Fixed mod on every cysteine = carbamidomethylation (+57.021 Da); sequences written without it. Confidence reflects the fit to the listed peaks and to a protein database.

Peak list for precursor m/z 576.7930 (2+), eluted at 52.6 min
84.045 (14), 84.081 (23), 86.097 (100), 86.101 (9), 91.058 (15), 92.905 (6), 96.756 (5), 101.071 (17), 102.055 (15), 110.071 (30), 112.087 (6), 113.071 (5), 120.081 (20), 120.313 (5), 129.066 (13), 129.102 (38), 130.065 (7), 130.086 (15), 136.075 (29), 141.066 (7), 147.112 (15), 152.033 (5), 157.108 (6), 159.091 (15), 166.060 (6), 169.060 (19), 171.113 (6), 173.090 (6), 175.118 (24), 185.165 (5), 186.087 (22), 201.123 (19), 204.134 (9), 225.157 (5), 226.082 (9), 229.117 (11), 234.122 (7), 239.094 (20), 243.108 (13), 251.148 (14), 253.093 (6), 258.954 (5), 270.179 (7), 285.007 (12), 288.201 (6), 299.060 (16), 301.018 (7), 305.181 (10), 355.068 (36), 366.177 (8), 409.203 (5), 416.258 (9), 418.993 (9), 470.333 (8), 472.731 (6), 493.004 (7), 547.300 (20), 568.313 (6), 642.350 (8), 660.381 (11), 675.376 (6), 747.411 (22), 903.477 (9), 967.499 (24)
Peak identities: 175.118 [y1+ +R]; 288.201 [y2+ +L]; 416.258 [y3+ +Q]; 547.300 [y4+ +M]; 660.381 [y5+ +L]; 747.411 [y6+ +S]; 967.499 [y8+ +GY]; 186.087 [b2+ +GQ]; 243.108 [b3+ +G]; 157.108 [y1-H2O+]; 169.060 [b2-NH3+]; 226.082 [b3-NH3+]; 84.045 [imm. Q-NH3]; 86.097 [imm. L/I]; 101.071 [imm. Q]; 112.087 [imm. R-NH3]; 136.075 [imm. Y]
Sequence: GQGYSLMQLR (prob. 99%)
Modifications: none
Elemental formula: C49H81N15O15S
Precursor error: -3.7 ppm
Species: Nitrospira moscoviensis

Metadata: The sample was prepared from Nitrospira moscoviensis. Sample details: run type: fraction series; strain: M-1; genome: NZ_CP011801.1; material: cells; medium: NOB mineral salts medium with nitrite; setting: membrane bioreactor, steady state; extract: soluble protein fraction, high pH reversed-phase fractionated; fraction: high pH fraction 8. The protein sample was treated with trypsin for digestion. MS used: Q Exactive.